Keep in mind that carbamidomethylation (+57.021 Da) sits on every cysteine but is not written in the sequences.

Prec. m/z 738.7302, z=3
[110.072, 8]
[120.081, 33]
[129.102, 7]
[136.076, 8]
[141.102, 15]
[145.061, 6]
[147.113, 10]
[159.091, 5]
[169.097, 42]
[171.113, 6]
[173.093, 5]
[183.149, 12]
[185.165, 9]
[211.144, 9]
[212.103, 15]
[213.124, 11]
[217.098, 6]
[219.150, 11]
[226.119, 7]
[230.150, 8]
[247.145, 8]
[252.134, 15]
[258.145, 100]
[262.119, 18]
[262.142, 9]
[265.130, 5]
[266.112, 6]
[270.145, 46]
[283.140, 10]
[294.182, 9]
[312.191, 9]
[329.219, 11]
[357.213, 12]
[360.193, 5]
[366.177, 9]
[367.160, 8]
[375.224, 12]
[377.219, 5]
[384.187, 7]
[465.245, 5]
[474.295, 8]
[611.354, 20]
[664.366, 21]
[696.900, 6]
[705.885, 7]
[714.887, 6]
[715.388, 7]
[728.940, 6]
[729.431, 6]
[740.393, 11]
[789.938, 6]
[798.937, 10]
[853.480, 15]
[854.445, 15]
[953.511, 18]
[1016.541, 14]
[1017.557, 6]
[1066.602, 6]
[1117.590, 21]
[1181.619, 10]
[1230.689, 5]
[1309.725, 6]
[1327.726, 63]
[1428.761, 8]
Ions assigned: 147.113 [y1 +K], 262.142 [y2 +D], 375.224 [y3 +L], 474.295 [y4 +V], 611.354 [y5 +H], 740.393 [y6 +E], 853.480 [y7 +L], 1016.541 [y8 +Y], 1117.590 [y9 +T], 1327.726 [y11 +PL], 664.366 [y11^2], 1428.761 [y12 +T], 714.887 [y12^2], 798.937 [y14^2 +PA], 145.061 [b2 +SG], 258.145 [b3 +L], 357.213 [b4 +V], 129.102 [y1-18], 1309.725 [y11-18], 705.885 [y12-18^2], 789.938 [y14-18^2], 1181.619 [b12-17], 230.150 [a3], 329.219 [a4], 141.102 [internal PA-28], 169.097 [internal PA], 171.113 [internal GL], 173.093 [internal AT], 183.149 [internal PL-28], 211.144 [internal PL], 212.103 [internal NP], 219.150 [internal VF-28], 247.145 [internal VF], 252.134 [internal PAT-18], 262.119 [internal FN], 270.145 [internal PAT], 283.140 [internal NPA], 294.182 [internal TPL-18], 312.191 [internal TPL], 366.177 [internal EHV], 384.187 [internal NPAT], 465.245 [internal HVLD], 110.072 [imm. H], 120.081 [imm. F], 136.076 [imm. Y], 715.388 [y12^2 13C]
Rank 1: SGLVFNPATPLTYLEHVLDK (confidence 0.99)
Modified residues: none; Molecular formula: C103H160N24O30; Calculated mass: 2213.1732 Da; Mass error: -2.0 ppm; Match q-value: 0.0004; Protein: Ribulose-phosphate 3-epimerase (rpe, A0A177NMI6); Position in protein: 113-132

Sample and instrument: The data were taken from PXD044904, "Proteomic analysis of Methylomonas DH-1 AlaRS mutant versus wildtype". Organism(s): Methylomonas sp. Sample details: strain: DH-1; material: cells; medium: nitrate mineral salts medium with 20% methane. Proteolysis: trypsin. MS instrument: Q Exactive Plus | fragmentation: HCD.